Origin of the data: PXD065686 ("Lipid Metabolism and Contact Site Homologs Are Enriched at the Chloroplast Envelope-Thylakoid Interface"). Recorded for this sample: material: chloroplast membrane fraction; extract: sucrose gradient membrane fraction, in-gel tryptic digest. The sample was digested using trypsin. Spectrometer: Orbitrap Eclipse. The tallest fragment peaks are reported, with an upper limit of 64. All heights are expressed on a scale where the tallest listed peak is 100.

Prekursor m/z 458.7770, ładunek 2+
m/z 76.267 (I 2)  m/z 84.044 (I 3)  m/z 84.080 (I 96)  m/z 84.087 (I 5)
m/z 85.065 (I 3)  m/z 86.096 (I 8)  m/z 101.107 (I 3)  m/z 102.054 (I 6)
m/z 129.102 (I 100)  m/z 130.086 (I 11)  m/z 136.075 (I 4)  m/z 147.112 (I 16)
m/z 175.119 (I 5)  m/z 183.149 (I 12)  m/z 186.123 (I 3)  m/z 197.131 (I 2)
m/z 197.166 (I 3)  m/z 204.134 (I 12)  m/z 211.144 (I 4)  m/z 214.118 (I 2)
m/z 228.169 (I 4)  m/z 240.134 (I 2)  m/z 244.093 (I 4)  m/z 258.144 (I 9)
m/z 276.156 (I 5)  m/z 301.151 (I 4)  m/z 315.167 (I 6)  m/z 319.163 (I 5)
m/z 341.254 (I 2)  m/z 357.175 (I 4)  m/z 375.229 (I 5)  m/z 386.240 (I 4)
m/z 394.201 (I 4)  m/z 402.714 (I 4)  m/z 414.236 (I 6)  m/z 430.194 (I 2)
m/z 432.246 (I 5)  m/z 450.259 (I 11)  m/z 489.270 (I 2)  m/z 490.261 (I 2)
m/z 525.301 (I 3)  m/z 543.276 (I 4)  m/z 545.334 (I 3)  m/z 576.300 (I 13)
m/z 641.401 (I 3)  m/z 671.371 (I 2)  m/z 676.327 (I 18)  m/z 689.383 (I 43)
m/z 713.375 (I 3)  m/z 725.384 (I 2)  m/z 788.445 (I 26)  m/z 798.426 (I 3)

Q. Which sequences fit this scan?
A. KVLSNVEK [0.99]

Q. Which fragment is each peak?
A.
y1-H2O: 129.10
imm(K-NH3): 84.08
y6: 689.38
y7: 788.45
y1: 147.11
y5: 576.30
y1-NH3: 130.09
parent-NH3²⁺: 450.26
y2-H2O: 258.14
imm(L/I): 86.10
int VLSN: 414.24
imm(E): 102.05
int LSN: 315.17
y3: 375.23
y2: 276.16
int SNV: 301.15
b2: 228.17
b2-NH3: 211.14
imm(E-H2O): 84.04
b6: 641.40
b5-NH3: 525.30
a1: 101.11
y4: 489.27
y6-H2O: 671.37
b3: 341.25
int SNVE: 430.19

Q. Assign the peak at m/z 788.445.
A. The m/z 788.445 peak is y7, meaning the last 7 residues (VLSNVEK), charge 1+.

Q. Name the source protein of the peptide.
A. Uncharacterized protein (KIW84_072900, A0A9D4ZXX7, Pisum sativum), residues 86 to 93.

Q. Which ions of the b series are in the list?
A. b2, b3 and b6.